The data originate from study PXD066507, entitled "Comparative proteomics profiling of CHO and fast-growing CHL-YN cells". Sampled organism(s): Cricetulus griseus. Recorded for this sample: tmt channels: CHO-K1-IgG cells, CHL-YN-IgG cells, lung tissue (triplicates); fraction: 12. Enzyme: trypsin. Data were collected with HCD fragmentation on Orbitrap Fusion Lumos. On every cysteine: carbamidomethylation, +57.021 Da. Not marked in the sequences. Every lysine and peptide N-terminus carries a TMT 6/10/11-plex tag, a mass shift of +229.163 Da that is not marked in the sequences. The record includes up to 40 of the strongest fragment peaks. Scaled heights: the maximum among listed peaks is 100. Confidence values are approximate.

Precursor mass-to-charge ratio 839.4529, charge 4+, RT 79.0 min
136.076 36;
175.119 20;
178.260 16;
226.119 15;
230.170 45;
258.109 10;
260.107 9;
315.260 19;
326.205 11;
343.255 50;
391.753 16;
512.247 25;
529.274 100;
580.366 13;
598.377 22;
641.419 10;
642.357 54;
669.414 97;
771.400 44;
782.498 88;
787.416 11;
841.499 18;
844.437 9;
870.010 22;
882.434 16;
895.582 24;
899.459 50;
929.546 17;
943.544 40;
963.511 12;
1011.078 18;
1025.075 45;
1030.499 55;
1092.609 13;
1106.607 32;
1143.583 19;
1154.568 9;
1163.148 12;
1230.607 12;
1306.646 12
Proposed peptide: LPASALLGEENKGFYYLMQELPQER
Confidence: 0.99
Bonds covered: 16 of 24 | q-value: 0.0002 | Neutral mass: 3353.782 Da
Ion assignments: 136.076 is immonium Y, 175.119 is y1, 226.119 is internal-PQ, 230.170 is intact tag, 258.109 is internal-QE, 260.107 is internal-MQ, 315.260 is a1, 343.255 is b1, 512.247 is y4-17, 529.274 is y4, 580.366 is b4-18, 598.377 is b4, 641.419 is a5, 642.357 is y5, 669.414 is b5, 771.400 is y6, 782.498 is b6, 841.499 is b12^2, 870.010 is b13^2, 882.434 is y7-17, 895.582 is b7, 899.459 is y7, 943.544 is b14^2, 1025.075 is b15^2, 1030.499 is y8, 1106.607 is b16^2, 1143.583 is y9, 1163.148 is b17^2, 1230.607 is y18^2, 1306.646 is y10